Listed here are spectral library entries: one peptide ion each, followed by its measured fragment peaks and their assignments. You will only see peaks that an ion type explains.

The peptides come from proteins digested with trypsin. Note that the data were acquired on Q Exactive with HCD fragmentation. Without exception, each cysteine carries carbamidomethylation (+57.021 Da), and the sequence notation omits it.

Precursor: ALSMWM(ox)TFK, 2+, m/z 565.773
84.081; 66 <imm(K-NH3)>
86.097; 1000 <imm(L/I)>
104.053; 43 <imm(M)>
120.081; 136 <imm(F)>
129.102; 78 <y1-H2O>
130.086; 41 <y1-NH3>
147.113; 89 <y1>
157.133; 897 <a2>
159.091; 104 <imm(W)>
173.128; 30 <int LS-CO>
185.128; 281 <b2>
191.085; 100 <int SM-CO>
201.123; 44 <int LS>
219.079; 37 <int SM>
249.090; 12 <int M(ox)T>
254.149; 72 <b3-H2O>
272.160; 92 <b3>
294.180; 53 <y2>
318.126; 11 <int MW>
334.121; 31 <int WM(ox)>
377.218; 12 <y3-H2O>
395.228; 84 <y3>
405.157; 32 <int SMW>
417.158; 13 <int WM(ox)T-H2O>
435.169; 13 <int WM(ox)T>
478.265; 49 <y4-CH4SO>
542.264; 53 <y4>
552.193; 14 <int SMWM(ox)>
664.344; 95 <y5-CH4SO>
728.343; 138 <y5>
795.384; 41 <y6-CH4SO>
859.383; 41 <y6>
882.416; 198 <y7-CH4SO>
946.414; 159 <y7>
Probability: 99%

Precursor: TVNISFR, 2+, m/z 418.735
72.081; 132 <imm(V)>
74.061; 104 <a1>
86.097; 64 <imm(L/I)>
87.056; 27 <imm(N)>
112.087; 13 <imm(R-NH3)>
120.081; 31 <imm(F)>
158.092; 25 <y1-NH3>
173.128; 1000 <a2>
175.119; 77 <y1>
183.112; 18 <b2-H2O>
200.139; 61 <int NI-CO>
201.123; 164 <b2>
207.112; 18 <int SF-CO>
214.118; 18 <int VN>
228.134; 30 <int NI>
235.107; 17 <int SF>
297.155; 12 <b3-H2O>
305.160; 20 <y2-NH3>
315.165; 36 <b3>
322.186; 22 <y2>
392.192; 33 <y3-NH3>
409.218; 90 <y3>
522.302; 56 <y4>
619.319; 42 <y5-NH3>
636.345; 353 <y5>
Probability: 99%